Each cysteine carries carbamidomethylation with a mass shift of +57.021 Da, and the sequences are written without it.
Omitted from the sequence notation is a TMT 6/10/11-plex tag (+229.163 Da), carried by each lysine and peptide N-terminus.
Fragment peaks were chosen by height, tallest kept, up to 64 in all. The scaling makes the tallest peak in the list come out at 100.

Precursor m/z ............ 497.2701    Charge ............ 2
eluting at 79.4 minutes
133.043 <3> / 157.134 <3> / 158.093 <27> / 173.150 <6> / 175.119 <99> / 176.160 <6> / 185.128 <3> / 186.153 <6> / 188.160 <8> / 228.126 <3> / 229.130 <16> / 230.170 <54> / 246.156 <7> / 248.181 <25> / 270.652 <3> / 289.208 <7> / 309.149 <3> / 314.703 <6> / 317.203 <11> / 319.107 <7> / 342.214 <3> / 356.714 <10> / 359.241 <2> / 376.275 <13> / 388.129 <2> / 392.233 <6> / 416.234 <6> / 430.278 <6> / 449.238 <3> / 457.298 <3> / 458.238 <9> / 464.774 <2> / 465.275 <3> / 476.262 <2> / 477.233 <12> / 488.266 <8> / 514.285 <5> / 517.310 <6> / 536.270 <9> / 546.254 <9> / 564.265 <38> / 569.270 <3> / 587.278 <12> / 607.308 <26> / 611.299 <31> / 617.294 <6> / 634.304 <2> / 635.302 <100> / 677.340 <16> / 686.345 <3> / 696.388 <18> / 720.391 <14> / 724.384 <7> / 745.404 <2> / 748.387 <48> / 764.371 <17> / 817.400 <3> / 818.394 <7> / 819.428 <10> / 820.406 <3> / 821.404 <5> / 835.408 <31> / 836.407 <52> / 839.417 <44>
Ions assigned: {"175.119": "y1", "246.156": "y2", "359.241": "y3", "430.278": "y4", "517.310": "y5", "677.340": "y6", "317.203": "b1", "477.233": "b2", "564.265": "b3", "635.302": "b4", "748.387": "b5", "819.428": "b6", "158.093": "y1-NH3", "229.130": "y2-NH3", "342.214": "y3-NH3", "546.254": "b3-H2O", "617.294": "b4-H2O", "289.208": "a1", "449.238": "a2", "536.270": "a3", "607.308": "a4", "720.391": "a5", "488.266": "precursor-H2O 2+", "157.134": "int. AL-CO", "185.128": "int. AL", "319.107": "int. CSA", "133.043": "C(cam) immonium", "230.170": "cleaved tag"}
Proposed sequence: SCSALAR (secure)
Chemical formula: C37[13C]4H73N12[15N]O13S; Calculated mass: 992.5276 Da; Error: -2.0 ppm; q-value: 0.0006; Protein match: [F-actin]-monooxygenase MICAL1 (MICAL1, Q8TDZ2); Organism: Homo sapiens; Order not shown by the fragments: none

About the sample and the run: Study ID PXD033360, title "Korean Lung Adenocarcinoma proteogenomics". Sample: Homo sapiens. The sample: material: lung tissue; clinical group: never-smoker lung adenocarcinoma without EGFR or ALK alteration; extract: tryptic peptides, high-pH reversed-phase fraction, global proteome; fraction: 7. Protein cleavage by trypsin. Fragmentation was carried out by HCD, with Q Exactive as the instrument.